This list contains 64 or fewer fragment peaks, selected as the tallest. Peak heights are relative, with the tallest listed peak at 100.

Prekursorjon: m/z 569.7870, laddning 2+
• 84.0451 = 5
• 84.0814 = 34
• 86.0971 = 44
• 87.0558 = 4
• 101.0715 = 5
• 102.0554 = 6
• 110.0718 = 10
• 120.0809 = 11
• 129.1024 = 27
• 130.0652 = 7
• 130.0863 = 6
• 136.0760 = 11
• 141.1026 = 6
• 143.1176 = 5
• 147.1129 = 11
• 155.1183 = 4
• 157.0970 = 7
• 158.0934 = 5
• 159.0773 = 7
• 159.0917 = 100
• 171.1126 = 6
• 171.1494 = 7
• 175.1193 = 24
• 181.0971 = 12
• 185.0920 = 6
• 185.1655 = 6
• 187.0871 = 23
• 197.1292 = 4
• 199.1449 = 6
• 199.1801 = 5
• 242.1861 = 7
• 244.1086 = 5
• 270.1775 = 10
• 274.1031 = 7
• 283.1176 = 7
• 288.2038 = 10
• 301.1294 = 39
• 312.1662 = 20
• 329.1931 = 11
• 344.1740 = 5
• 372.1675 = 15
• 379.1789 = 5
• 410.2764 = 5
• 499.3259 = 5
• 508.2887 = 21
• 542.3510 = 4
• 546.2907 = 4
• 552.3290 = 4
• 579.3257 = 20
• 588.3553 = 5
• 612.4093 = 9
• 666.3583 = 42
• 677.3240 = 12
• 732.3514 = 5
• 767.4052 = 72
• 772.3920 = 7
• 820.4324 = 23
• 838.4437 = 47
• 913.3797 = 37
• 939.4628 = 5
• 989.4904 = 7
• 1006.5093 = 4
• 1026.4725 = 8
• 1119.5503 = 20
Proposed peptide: GGWATSAGYLR, 0.99
Chemical formula: C51H75N15O15
Intensity explained: 55%
Observed mass: 1137.559 Da
Residues the ladder does not order: G1-W3, G8-Y9
Peak annotations: 175.12 y1 | 288.20 y2 | 508.29 y4 | 579.33 y5 | 666.36 y6 | 767.41 y7 | 838.44 y8 | 301.13 b3 | 372.17 b4 | 158.09 y1-NH3 | 820.43 y8-H2O | 1006.51 y9-H2O | 283.12 b3-H2O | 87.06 a2 | 344.17 a4 | 159.08 int SA | 244.11 int GW | 86.10 immonium L/I | 136.08 immonium Y | 159.09 immonium W

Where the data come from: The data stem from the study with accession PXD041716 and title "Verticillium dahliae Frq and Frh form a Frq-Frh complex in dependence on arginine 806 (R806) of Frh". The sample analysed here came from Verticillium dahliae JR2. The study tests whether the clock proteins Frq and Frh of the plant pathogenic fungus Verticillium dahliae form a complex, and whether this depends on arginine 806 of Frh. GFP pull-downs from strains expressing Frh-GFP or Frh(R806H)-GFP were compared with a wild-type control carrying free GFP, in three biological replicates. Recorded for this sample: strain: JR2; material: mycelium; medium: simulated xylem medium; time: 2 days; extract: GFP pull-down eluate. The protein sample was treated with trypsin for digestion. Which instrument? Q Exactive HF. Where isotope peaks gave a fragment's charge, it was converted to its singly charged m/z.